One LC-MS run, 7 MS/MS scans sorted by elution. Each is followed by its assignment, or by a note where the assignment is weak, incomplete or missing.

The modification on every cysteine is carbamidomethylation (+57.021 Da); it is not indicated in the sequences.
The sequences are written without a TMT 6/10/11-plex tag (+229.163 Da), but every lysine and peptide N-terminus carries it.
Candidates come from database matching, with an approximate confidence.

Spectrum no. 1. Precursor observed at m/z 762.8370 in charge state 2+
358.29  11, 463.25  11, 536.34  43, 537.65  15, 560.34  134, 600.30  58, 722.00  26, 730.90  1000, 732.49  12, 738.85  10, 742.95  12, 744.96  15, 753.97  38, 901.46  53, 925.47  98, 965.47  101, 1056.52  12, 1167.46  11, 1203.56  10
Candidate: QSN[+0.9840]SYDMFM[+15.9949]R
Conf.: 95%
Calculated mass: 1523.6588 Da | Protein's organism: Homo sapiens | Precursor neutral mass: 1523.659 Da | Order taken from the database: S2-N3, S4-D6, M9-R10
Peak identities:
y4 600.30
y7 965.47
b1 358.29
b3 560.34
b6 925.47
b7 1056.52
b8 1203.56
precursor-H2O 2+ 753.97

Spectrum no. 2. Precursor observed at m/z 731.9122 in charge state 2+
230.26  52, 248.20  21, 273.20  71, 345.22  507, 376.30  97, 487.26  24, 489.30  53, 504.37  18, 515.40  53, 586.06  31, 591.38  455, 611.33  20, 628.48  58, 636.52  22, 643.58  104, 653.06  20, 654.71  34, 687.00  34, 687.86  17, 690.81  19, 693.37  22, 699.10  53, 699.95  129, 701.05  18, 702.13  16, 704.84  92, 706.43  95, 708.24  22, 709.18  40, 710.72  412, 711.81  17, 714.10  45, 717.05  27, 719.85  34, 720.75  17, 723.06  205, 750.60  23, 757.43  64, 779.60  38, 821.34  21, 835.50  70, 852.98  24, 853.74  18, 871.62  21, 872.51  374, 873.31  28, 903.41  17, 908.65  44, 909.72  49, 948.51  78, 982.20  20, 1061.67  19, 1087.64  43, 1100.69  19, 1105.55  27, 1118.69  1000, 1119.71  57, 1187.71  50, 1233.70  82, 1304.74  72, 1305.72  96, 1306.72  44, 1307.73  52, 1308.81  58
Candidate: N[+0.9840]GILEDSQK
Conf.: 99%
Calculated mass: 1461.8081 Da | Protein's organism: Homo sapiens | Precursor neutral mass: 1461.810 Da | Order taken from the database: G2-I3
Peak identities:
y1 376.30
y2 504.37
y3 591.38
y4 706.43
y5 835.50
y6 948.51
y8 1118.69
b1 345.22
b3 515.40
b4 628.48
b5 757.43
b6 872.51
b8 1087.64
y8-H2O 1100.69
precursor-H2O 2+ 723.06
y8 isotope 1119.71

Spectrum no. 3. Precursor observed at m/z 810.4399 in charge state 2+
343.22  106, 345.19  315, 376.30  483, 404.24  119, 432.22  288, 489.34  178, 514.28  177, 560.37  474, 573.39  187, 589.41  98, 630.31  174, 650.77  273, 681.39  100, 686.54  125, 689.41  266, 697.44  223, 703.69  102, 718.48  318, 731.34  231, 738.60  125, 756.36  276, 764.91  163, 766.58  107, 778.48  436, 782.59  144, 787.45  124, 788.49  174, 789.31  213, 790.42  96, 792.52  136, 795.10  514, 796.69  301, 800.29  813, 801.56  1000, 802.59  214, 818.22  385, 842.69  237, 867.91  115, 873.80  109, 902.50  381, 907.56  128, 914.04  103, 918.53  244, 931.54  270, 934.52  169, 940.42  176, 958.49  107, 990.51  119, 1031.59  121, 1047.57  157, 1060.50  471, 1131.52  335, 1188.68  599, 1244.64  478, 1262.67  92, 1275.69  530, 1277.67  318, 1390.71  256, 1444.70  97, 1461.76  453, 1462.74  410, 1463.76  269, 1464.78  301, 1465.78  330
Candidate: DSPCQ[+0.9840]LEALK
Conf.: 95%
Calculated mass: 1618.8642 Da | Protein's organism: Homo sapiens | Precursor neutral mass: 1618.865 Da | Order taken from the database: P3-C4, L6-E7
Peak identities:
y1 376.30
y2 489.34
y3 560.37
y6 931.54
y8 1188.68
y9 1275.69
b1 345.19
b2 432.22
b5 818.22
b7 1060.50
b8 1131.52
b9 1244.64
a2 404.24
y4 or b4 689.41
precursor-H2O 2+ 801.56

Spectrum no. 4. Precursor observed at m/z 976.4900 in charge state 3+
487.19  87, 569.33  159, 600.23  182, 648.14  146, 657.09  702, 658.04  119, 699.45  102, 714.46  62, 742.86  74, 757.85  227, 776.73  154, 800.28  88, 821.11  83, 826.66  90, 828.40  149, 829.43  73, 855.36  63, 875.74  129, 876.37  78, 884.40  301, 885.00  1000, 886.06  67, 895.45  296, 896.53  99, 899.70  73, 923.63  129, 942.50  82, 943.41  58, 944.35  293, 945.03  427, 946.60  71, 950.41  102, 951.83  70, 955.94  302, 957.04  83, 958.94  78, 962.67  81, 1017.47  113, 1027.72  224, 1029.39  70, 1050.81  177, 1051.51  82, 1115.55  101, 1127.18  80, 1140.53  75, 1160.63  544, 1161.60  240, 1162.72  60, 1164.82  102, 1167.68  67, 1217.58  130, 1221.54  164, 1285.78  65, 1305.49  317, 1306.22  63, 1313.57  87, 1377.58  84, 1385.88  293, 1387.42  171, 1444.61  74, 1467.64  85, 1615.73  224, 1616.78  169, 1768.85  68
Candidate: GAELVEGCDGILGDNFRPTQPLSD[-18.0106]R
Conf.: 50%
Lower-ranked matches: GAELVEGCDGILGDNFRPTQPLS[-18.0106]DR, 30%; GAELVEGCDGILGDNFRPT[-18.0106]QPLSDR, 5%
Same sequence; the site is what is uncertain.
Protein's organism: Homo sapiens | Precursor neutral mass: 2926.448 Da
Peak identities under the best match:
y5 569.33
y8 895.45
y9 1051.51
y11 2+ 657.09
y12 2+ 714.46
y13 2+ 742.86
y16 2+ 884.40
y19 2+ 1050.81
y21 2+ 1164.82
y21 3+ 776.73
y22 2+ 1221.54
y23 2+ 1285.78
b3 487.19
b4 600.23
b5 699.45
b6 828.40
b9 1160.63
b10 1217.58
b14 1615.73
b24 2+ 1377.58
y13-NH3 1467.64
a8 or b17 2+ 1017.47
b6 isotope 829.43
y8 isotope 896.53
b9 isotope 1161.60
b14 isotope 1616.78

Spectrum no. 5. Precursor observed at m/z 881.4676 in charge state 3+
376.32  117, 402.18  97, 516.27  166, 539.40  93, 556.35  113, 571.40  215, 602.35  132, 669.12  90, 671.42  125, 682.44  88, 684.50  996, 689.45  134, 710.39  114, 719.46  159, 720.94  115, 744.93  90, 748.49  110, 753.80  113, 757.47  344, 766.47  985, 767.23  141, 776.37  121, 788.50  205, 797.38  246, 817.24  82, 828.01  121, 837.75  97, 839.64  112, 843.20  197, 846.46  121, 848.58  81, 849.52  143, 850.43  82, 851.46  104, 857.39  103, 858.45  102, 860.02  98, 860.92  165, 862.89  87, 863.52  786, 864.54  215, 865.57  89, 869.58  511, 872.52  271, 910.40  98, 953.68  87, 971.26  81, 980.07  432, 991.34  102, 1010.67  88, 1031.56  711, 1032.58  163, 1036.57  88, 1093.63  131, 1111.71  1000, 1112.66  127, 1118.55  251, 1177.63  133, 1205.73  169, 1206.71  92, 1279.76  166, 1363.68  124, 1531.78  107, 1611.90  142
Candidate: DLILPN[+0.9840]GGTPAGTSSPASSSSLLNR
Conf.: 95%
Calculated mass: 2641.3762 Da | Protein's organism: Homo sapiens | Precursor neutral mass: 2641.381 Da | Order taken from the database: D1-I3, P5-G7, P10-A11, P16-A17, S21-L22, N24-R25
Peak identities:
y3 402.18
y5 602.35
y6 689.45
y7 776.37
y8 863.52
y10 1031.56
y11 1118.55
y12 1205.73
y14 1363.68
y14 2+ 682.44
y16 1531.78
y16 2+ 766.47
y17 2+ 817.24
y21 2+ 980.07
y22 2+ 1036.57
b3 571.40
b4 684.50
b7 953.68
b8 1010.67
b9 1111.71
b11 1279.76
b12 2+ 669.12
b13 2+ 719.46
b15 1611.90
b23 2+ 1177.63
y6-H2O 671.42
y16-H2O 2+ 757.47
b13-H2O 2+ 710.39
y8 isotope 864.54
y10 isotope 1032.58
b9 isotope 1112.66
y12 isotope 1206.71

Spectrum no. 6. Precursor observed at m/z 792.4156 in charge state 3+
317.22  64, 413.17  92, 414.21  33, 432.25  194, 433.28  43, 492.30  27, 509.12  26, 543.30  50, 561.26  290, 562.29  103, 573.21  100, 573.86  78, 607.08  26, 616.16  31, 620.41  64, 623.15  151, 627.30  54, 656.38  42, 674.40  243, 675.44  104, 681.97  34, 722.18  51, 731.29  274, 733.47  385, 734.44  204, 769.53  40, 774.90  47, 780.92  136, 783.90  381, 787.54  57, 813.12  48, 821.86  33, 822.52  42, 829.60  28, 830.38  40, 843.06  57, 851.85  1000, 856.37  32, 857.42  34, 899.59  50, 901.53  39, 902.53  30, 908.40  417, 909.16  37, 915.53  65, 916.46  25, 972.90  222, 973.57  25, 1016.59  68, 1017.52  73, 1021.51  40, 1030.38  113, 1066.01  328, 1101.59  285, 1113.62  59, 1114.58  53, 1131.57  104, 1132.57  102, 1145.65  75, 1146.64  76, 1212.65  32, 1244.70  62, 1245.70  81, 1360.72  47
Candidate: YVQLPADEVDTQLLQ[+0.9840]DAAR
Conf.: 98%
Calculated mass: 2374.2219 Da | Protein's organism: Homo sapiens | Precursor neutral mass: 2374.225 Da | Order taken from the database: Y1-V2, D7-E8, D10-T11, A18-R19
Peak identities:
y3 317.22
y4 432.25
y5 561.26
y6 674.40
y7 787.54
y8 915.53
y10 1131.57
y15 2+ 821.86
b2 492.30
b3 620.41
b4 733.47
b5 830.38
b6 901.53
b8 1145.65
b9 1244.70
b9 2+ 623.15
b11 2+ 731.29
b13 2+ 851.85
b14 2+ 908.40
b15 2+ 972.90
b16 2+ 1030.38
b17 2+ 1066.01
y5-H2O 543.30
y6-H2O 656.38
y7-H2O 769.53
y10-H2O 1113.62
y11-H2O 1212.65
y4 isotope 433.28
y5 isotope 562.29
y6 isotope 675.44
b4 isotope 734.44
y8 isotope 916.46

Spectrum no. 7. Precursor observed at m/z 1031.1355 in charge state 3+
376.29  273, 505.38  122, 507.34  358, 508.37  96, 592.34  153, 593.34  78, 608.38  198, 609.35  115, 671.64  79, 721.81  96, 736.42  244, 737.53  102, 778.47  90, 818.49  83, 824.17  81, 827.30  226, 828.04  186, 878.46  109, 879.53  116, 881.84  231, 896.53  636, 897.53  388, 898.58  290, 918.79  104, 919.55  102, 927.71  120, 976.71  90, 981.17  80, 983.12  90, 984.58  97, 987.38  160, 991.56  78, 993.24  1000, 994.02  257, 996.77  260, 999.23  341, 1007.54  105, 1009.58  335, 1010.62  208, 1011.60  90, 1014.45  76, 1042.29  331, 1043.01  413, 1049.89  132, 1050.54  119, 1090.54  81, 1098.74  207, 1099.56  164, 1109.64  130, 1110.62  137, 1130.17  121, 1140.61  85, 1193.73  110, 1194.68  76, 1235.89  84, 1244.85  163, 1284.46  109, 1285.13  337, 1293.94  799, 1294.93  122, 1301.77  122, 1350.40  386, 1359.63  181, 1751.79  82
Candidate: QFSPSGYLS[+79.9663]DTEESNMICQTMK
Conf.: 40%
Lower-ranked matches: QFSPSGYLSDTEES[+79.9663]NMICQTMK, 30%; QFSPSGYLSDT[+79.9663]EESNMICQTMK, 20%
Same sequence; the site is what is uncertain.
Protein's organism: Homo sapiens | Precursor neutral mass: 3090.385 Da
Peak identities under the best match:
y1 376.29
y2 507.34
y3 608.38
y4 736.42
y5 896.53
y6 1009.58
y7 1140.61
y9 2+ 671.64
y16 2+ 1130.17
y20 2+ 1293.94
b3 592.34
b8 1109.64
b15 2+ 976.71
b16 2+ 1042.29
b17 2+ 1098.74
y5-H2O 878.46
y5-NH3 879.53
y6-H2O 991.56
y14-H2O 2+ 983.12
y20-H2O 2+ 1285.13
b15-H3PO4 2+ 927.71
b16-H3PO4 2+ 993.24
b19-H3PO4 2+ 1193.73
b2 or y6 2+ 505.38
y2 isotope 508.37
b3 isotope 593.34
y4 isotope 737.53
y5 isotope 897.53
y6 isotope 1010.62

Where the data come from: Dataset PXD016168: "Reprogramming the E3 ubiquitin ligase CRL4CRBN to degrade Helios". Species: Homo sapiens. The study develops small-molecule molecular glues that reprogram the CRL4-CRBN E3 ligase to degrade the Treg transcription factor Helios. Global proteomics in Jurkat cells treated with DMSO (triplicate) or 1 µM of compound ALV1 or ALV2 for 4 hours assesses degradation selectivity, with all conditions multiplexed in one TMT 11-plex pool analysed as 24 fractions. Protein cleavage by trypsin. Fragment spectra were generated by CID and measured on Orbitrap Fusion Lumos. Fragment tolerance: 0.5 m/z.